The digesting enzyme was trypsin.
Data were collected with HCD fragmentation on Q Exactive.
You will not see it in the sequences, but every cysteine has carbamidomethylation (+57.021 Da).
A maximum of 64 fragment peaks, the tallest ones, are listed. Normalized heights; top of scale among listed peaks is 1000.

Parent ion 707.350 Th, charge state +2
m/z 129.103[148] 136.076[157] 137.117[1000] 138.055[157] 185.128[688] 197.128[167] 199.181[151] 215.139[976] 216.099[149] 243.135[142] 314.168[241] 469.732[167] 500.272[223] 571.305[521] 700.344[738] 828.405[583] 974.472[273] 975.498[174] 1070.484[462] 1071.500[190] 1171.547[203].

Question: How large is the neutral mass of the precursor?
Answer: Take the m/z, subtract 1.00728, multiply what remains by 2, and you get 1412.685 Da.

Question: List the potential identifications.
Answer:
* ELTNQQEASVER[Label:13C(6)15N(4)] - near certain, 99%

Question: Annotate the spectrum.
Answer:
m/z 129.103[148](n/a) 136.076[157](n/a) 137.117[1000](n/a) 138.055[157](n/a) 185.128[688](y1) 197.128[167](n/a) 199.181[151](n/a) 215.139[976](a2) 216.099[149](internal TN) 243.135[142](b2) 314.168[241](y2) 469.732[167](y8-H2O++) 500.272[223](y4) 571.305[521](y5) 700.344[738](y6) 828.405[583](y7) 974.472[273](n/a) 975.498[174](n/a) 1070.484[462](n/a) 1071.500[190](n/a) 1171.547[203](y10).

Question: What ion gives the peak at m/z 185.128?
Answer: m/z 185.128 corresponds to y1, i.e. the last residue (R), charge 1+.

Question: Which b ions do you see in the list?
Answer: b2.

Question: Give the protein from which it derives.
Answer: Dynactin subunit 1 (DCTN1, Q14203, Homo sapiens), residues 533 to 544.